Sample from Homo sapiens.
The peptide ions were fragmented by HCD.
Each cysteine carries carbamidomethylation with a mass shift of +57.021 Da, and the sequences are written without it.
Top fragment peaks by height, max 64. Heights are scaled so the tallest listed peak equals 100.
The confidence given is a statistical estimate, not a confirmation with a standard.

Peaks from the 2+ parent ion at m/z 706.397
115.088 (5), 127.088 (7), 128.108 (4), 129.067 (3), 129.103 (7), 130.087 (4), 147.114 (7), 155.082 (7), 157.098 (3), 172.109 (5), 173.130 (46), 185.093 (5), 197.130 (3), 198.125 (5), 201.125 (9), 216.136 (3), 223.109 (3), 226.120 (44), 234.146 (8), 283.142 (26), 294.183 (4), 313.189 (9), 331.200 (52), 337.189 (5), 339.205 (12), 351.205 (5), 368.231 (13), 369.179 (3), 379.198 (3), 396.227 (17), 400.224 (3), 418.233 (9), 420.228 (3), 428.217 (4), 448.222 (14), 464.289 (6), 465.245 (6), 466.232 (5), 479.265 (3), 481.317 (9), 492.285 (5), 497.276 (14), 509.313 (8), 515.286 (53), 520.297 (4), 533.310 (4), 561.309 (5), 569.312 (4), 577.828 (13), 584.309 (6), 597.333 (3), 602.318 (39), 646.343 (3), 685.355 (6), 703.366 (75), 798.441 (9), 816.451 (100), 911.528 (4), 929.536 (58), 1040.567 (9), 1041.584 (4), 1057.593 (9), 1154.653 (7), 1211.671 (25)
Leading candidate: SIGPQILTSPSPSK
Conf.: high, 99%
Elemental formula: C62H106N16O21
Theoretical neutral mass: 1410.7718 Da
Cleavages seen: 12 of 13
Source protein: Serine/threonine-protein kinase B-raf (BRAF, P15056)
Protein positions: 325-338
Assigned peaks:
y1	147.11
y2	234.15
y3	331.20
y4	418.23
y5	515.29
y6	602.32
y7	703.37
y8	816.45
y9	929.54
y10	1057.59
y11	1154.65
y11^2+	577.83
y12	1211.67
b2	201.13
y1-H2O	129.10
y1-NH3	130.09
y2-H2O	216.14
y3-H2O	313.19
y4-H2O	400.22
y5-H2O	497.28
y6-H2O	584.31
y7-H2O	685.36
y8-H2O	798.44
y9-H2O	911.53
y10-NH3	1040.57
y10-H2O^2+	520.30
y11-NH3^2+	569.31
y12-H2O^2+	597.33
b4-H2O	337.19
b5-H2O	465.25
b5-NH3	466.23
a2	173.13
internal-GP-CO	127.09
internal-GP	155.08
internal-SP-CO	157.10
internal-SP	185.09
internal-PQ-CO	198.13
internal-PQ	226.12
internal-GPQ	283.14
internal-PQI	339.21
internal-SPSP	369.18
internal-IGPQ	396.23